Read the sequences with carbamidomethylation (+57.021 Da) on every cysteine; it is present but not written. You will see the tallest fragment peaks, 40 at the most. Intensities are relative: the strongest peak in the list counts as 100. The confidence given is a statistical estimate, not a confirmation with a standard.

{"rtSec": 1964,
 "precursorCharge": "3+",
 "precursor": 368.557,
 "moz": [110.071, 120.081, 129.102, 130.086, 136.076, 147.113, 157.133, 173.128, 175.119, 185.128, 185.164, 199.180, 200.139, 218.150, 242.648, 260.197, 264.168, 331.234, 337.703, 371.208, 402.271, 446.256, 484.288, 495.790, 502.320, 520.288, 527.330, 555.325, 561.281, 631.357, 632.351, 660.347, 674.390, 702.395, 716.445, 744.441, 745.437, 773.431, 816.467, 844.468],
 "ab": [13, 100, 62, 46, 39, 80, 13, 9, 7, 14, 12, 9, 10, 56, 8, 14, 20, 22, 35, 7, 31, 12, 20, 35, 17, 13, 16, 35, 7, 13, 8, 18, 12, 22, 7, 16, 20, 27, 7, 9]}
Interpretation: LVRDAFALAK
Conf.: confident
Matched intensity: 70%; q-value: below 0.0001; Precursor neutral mass: 1102.649 Da; Order taken from the database: R3-D4
Interpreted peaks: {"immonium F": 120.081, "y1-18": 129.102, "y1-17": 130.086, "y1": 147.113, "internal-AL-28": 157.133, "internal-AL": 185.128, "a2": 185.164, "y2-18": 200.139, "y2": 218.150, "b4^2": 242.648, "y3": 331.234, "y4": 402.271, "y8^2": 446.256, "b4": 484.288, "y9^2": 495.790, "a5": 527.330, "b5": 555.325, "b6": 702.395, "a7": 745.437, "b7": 773.431}

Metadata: The study's record names Homo sapiens and Mus musculus. The protein sample was treated with trypsin for digestion. The fragmentation method was HCD.